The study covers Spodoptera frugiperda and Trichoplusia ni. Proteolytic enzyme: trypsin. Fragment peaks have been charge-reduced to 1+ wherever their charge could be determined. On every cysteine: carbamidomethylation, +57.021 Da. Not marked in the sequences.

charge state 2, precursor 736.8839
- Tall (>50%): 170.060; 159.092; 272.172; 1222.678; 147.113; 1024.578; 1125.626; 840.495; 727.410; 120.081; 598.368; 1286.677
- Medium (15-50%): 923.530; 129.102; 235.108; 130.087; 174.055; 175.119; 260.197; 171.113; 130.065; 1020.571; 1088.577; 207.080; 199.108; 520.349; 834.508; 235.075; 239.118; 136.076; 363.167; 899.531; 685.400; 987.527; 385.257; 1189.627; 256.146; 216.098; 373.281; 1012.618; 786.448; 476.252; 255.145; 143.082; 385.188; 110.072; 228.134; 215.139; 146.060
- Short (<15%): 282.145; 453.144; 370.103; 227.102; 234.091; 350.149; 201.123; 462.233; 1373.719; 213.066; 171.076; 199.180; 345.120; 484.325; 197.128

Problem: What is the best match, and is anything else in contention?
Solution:
- WPTTM[Oxidation]LENVLPR (99%)

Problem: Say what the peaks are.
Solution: 175.119 = y(1), 272.172 = y(2), 385.257 = y(3), 484.325 = y(4), 598.368 = y(5), 727.410 = y(6), 840.495 = y(7), 987.527 = y(8), 1088.577 = y(9), 1189.627 = y(10), 1286.677 = y(11), 385.188 = b(3), 255.145 = y(2)-17, 923.530 = y(8)-64, 1024.578 = y(9)-64, 1125.626 = y(10)-64, 1222.678 = y(11)-64, 256.146 = a(2), 159.092 = imm(W)

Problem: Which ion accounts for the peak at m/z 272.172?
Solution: What appears at m/z 272.172 is y(2), namely the last 2 residues (PR), charge 1+.

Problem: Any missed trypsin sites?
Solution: Zero.